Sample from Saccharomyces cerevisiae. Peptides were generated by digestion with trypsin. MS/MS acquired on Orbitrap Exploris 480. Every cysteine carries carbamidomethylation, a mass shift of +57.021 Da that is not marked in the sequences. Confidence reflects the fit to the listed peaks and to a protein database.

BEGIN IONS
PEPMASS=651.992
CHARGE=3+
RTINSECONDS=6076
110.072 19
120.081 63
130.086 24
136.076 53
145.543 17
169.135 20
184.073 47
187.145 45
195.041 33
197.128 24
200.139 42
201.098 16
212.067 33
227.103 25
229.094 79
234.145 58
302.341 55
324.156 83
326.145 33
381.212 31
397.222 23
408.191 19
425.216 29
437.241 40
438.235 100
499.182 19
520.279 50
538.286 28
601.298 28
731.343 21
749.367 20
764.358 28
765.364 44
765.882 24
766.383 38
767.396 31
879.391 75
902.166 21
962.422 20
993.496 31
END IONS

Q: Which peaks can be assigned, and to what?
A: 234.145 [y2 +SK], 381.212 [y3 +F], 438.235 [y4 +G], 601.298 [y5 +Y], 764.358 [y6 +Y], 879.391 [y7 +D], 229.094 [b2 +NN], 326.145 [b3 +P], 425.216 [b4 +V], 130.086 [y1-NH3], 212.067 [b2-NH3], 408.191 [b4-NH3], 731.343 [b7-NH3], 201.098 [a2], 397.222 [a4], 169.135 [int. PV-CO], 197.128 [int. PV], 227.103 [int. PE], 324.156 [int. PPE], 437.241 [int. PPEL], 499.182 [int. DYYG], 520.279 [int. PVPPE], 538.286 [int. PPELT], 120.081 [imm F], 136.076 [imm Y]

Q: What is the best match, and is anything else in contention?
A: NNPVPPELTLDYYGFSK [0.99]